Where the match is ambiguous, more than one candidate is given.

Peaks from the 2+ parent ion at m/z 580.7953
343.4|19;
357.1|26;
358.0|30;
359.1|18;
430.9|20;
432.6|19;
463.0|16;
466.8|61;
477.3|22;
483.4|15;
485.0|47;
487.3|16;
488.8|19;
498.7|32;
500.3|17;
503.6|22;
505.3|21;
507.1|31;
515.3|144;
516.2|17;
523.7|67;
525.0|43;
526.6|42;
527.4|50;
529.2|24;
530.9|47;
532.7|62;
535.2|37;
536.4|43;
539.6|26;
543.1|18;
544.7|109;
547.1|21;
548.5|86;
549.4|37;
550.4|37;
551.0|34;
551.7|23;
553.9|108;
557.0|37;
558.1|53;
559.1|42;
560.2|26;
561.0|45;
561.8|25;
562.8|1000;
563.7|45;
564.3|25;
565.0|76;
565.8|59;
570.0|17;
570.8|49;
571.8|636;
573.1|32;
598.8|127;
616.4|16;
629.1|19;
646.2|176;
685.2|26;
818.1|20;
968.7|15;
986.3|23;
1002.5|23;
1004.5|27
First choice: [TMT6plex]-LGDGGGGGGER (prob. 90%)
Mods: a TMT 6/10/11-plex tag on the N-terminus; Theoretical neutral mass: 1159.5785 Da; Mass error: -2.1 ppm; Backbone bonds with an ion: 2 of 10; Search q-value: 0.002; From protein: RUN and FYVE domain-containing protein 1 (Rufy1, F1LR42); Protein positions: 95-105; Organism: Rattus norvegicus
What each peak is:
b3: 515.3
b3 13C: 516.2
prec-H2O++: 571.8
y8: 646.2
b10: 986.3

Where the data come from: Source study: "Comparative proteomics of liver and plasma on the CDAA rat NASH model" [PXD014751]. The biological material was derived from Rattus norvegicus. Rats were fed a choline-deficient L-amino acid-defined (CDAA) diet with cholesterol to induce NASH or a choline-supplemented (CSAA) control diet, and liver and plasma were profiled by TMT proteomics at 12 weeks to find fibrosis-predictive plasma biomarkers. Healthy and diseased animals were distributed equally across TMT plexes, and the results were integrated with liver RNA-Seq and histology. The sample: strain: Han Wistar (RjHan:WI); time: 12 weeks on diet; diet: CDAA and CSAA animals mixed in one TMT plex. Digested with trypsin. MS2 spectra: CID, acquired on Orbitrap Fusion Lumos. Fragment masses are of low resolution, good to about 0.5 m/z.